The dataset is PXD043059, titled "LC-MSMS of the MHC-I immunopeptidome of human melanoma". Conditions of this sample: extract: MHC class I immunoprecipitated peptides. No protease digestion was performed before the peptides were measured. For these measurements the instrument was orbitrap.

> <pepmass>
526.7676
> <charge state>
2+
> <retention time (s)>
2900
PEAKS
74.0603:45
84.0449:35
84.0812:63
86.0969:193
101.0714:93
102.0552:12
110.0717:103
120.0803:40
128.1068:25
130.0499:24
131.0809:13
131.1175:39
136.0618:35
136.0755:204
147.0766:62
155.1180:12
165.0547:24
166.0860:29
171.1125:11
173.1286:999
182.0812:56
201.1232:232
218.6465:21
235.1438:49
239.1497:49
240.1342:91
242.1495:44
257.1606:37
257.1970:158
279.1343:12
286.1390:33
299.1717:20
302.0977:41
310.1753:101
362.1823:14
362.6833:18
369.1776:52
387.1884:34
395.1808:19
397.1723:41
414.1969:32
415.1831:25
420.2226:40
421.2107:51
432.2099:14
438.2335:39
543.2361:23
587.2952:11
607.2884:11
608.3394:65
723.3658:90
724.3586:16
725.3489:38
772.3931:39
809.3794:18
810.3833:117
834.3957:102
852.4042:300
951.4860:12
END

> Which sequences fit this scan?
TVEDGLQKY
Est. probability: 99%
Other candidates: nothing close

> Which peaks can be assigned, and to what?
a2 173.1286 | y7 852.4042 | b2 201.1232 | imm(Y) 136.0755 | imm(L/I) 86.0969 | y7-H2O 834.3957 | y2 310.1753 | imm(Q) 101.0714 | y6 723.3658 | y5 608.3394 | imm(K-NH3) 84.0812 | y1 182.0812 | y3-NH3 421.2107 | a1 74.0603 | internal-LQ 242.1495 | internal-EDG 302.0977 | y3-H2O 420.2226 | y3 438.2335 | b7-H2O 725.3489 | internal-QK 257.1606 | imm(E-H2O) 84.0449 | internal-DGL 286.1390 | internal-DGLQ 414.1969 | internal-EDGL 415.1831 | internal-GLQ 299.1717 | y6²⁺ 362.1823 | imm(E) 102.0552 | internal-GL 171.1125

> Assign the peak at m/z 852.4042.
Peak at m/z 852.4042, assigned y7: the last 7 residues (EDGLQKY), charge 1+.

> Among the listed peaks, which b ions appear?
b2.

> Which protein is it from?
BLOC-2 complex member HPS3 (HPS3, Q969F9), residues 594 to 602.

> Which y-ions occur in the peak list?
y1, y2, y3, y5, y6 and y7.